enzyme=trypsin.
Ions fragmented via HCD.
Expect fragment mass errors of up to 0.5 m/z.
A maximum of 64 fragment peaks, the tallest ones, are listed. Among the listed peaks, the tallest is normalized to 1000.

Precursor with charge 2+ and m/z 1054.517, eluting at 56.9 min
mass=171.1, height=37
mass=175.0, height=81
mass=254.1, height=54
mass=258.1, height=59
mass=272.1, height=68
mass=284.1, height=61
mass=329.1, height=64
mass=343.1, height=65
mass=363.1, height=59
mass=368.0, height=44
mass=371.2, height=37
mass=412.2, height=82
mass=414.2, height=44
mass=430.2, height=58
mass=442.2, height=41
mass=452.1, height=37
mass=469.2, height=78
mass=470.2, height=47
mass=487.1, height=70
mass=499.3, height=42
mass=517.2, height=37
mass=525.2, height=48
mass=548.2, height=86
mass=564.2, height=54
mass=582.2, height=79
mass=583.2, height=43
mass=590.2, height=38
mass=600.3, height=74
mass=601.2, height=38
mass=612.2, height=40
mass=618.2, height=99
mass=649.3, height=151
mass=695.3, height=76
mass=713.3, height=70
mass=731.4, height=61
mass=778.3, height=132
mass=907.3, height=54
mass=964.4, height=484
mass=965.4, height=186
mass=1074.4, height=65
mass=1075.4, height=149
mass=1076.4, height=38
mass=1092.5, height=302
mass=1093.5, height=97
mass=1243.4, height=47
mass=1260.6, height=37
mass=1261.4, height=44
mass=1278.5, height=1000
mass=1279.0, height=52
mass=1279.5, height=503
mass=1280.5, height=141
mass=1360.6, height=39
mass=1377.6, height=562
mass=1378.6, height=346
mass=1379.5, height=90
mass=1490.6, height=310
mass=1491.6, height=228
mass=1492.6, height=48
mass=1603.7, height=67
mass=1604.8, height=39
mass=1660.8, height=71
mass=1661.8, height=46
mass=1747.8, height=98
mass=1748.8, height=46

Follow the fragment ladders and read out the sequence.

The precursor ion (m/z 1054.517, charge 2+) has a neutral mass of 2107.019 Da.

y series, read from the C-terminus, beginning at water plus a proton (19.018):
y1 175.0: +156.0 = R
y3 363.1: +188.1 = a gap that may be G + M, or S + T (this step gives no order)
y5 548.2: +185.1 = a gap that may be A + N, or G + K/Q (this step gives no order)
y6 649.3: +101.1 = T
y7 778.3: +129.0 = E
y8 907.3: +129.0 = E
y9 964.4: +57.1 = G
y10 1092.5: +128.1 = K/Q
y11 1278.5: +186.0 = W
y12 1377.6: +99.1 = V
y13 1490.6: +113.0 = L/I
y14 1603.7: +113.1 = L/I
y15 1660.8: +57.1 = G
y16 1747.8: +87.0 = S
Spacing between the final y ion and MH+: 360.2 = residues not identified by this step

Beginning at a proton (1.007), read the b ions from the N-terminus:
b 618.2: +617.2 = residues not identified by this step
b 731.4: +113.2 = L/I

Result: {360.2}SGLLVW(K/Q)GEET{185.1}{188.1}R, incomplete where a mass is shown. L stands for leucine or isoleucine, which have the same mass.

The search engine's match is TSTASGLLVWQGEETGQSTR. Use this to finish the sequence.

- TSTA: calculated 360.164, observed 360.2
- GQ: calculated 185.080, observed 185.1
- ST: calculated 188.080, observed 188.1
The peptide's calculated mass is 2107.018 Da.

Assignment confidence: 99%
Peak labels:
m/z 171.1: b2-H2O
m/z 175.0: y1
m/z 258.1: y2-H2O
m/z 272.1: b3-H2O
m/z 343.1: b4-H2O
m/z 363.1: y3
m/z 430.2: b5-H2O
m/z 487.1: b6-H2O
m/z 548.2: y5
m/z 590.2: a7
m/z 600.3: b7-H2O
m/z 618.2: b7
m/z 649.3: y6
m/z 713.3: b8-H2O
m/z 731.4: b8
m/z 778.3: y7
m/z 907.3: y8
m/z 964.4: y9
m/z 965.4: y9 13C
m/z 1074.4: y10-H2O
m/z 1075.4: y10-NH3
m/z 1076.4: y10-NH3 13C
m/z 1092.5: y10
m/z 1093.5: y10 13C
m/z 1260.6: y11-H2O
m/z 1261.4: y11-NH3
m/z 1278.5: y11
m/z 1360.6: y12-NH3
m/z 1377.6: y12
m/z 1378.6: y12 13C
m/z 1490.6: y13
m/z 1491.6: y13 13C
m/z 1603.7: y14
m/z 1604.8: y14 13C
m/z 1660.8: y15
m/z 1661.8: y15 13C
m/z 1747.8: y16
m/z 1748.8: y16 13C